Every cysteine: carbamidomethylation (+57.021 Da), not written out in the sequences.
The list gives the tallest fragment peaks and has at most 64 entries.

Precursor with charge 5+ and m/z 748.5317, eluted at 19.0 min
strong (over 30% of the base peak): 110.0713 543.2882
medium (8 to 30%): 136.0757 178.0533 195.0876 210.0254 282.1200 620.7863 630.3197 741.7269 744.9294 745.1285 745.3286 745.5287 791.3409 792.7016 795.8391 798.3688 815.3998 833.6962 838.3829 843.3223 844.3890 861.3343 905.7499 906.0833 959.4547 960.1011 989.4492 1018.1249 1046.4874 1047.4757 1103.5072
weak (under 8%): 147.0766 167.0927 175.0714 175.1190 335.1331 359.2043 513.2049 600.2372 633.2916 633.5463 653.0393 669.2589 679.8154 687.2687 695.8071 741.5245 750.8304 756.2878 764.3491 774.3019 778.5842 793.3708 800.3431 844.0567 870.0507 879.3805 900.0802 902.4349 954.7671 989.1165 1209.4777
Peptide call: HGSSSGSSSSYGQHGSGSRQSLGHGQ(deam)HGSGSGQSPSPSR - less likely; or HGSSSGSSSSYGQHGSGSRQ(deam)SLGHGQHGSGSGQSPSPSR - less likely; or HGSSSGSSSSYGQHGSGSRQSLGHGQHGSGSGQSPSPSR picked at isotope +1 - less likely
Organism: Homo sapiens
Measured neutral mass: 3737.622 Da
Explained peaks, assuming the first: 175.12 [y1 +R], 359.20 [y3 +PS], 543.29 [y5 +PS], 630.32 [y6 +S], 815.40 [y8 +GQ], 902.43 [y9 +S], 959.45 [y10 +G], 1046.49 [y11 +S], 1103.51 [y12 +G], 620.79 [y13^2 +H], 798.37 [y25^3], 844.06 [y26^3 +H], 905.75 [y28^3 +GQ], 960.10 [y29^3 +Y], 989.12 [y30^3 +S], 1018.12 [y31^3 +S], 195.09 [b2 +HG], 282.12 [b3 +S], 513.20 [b6 +SSG], 600.24 [b7 +S], 687.27 [b8 +S], 774.30 [b9 +S], 861.33 [b10 +S], 1209.48 [b13 +YGQ], 833.70 [b26^3], 879.38 [b27^3 +H], 669.26 [b8-H2O], 335.13 [b8-H2O^2], 756.29 [b9-H2O], 843.32 [b10-H2O], 167.09 [a2], 744.93 [precursor-H2O^5], 745.13 [precursor-NH3^5], 147.08 [int(SS-CO)], 175.07 [int(SS)], 110.07 [H immonium], 136.08 [Y immonium], 745.33 [precursor-NH3^5 13C], 745.53 [precursor-NH3^5 13C2], 906.08 [y28^3 13C]

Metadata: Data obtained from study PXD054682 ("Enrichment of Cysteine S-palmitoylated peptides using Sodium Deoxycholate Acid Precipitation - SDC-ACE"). The study covers Acyrthosiphon pisum and Mus musculus. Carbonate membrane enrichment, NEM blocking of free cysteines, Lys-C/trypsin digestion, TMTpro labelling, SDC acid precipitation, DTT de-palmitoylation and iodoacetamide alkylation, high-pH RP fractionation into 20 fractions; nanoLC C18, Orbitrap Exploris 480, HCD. Conditions of this sample: material: tissue membrane protein fraction (pooled TMT mix of six tissues); tmt channels: kidney, heart, brain, liver, brown adipose tissue, white adipose tissue (2 replicates each), tissue mixture; extract: SDC-ACE enriched de-palmitoylated peptides; method: TMTpro labelling, high pH RP fractionation, Orbitrap Exploris 480, HCD; fraction: high pH fraction 02. Proteolytic enzyme: trypsin. Fragmentation was done with HCD.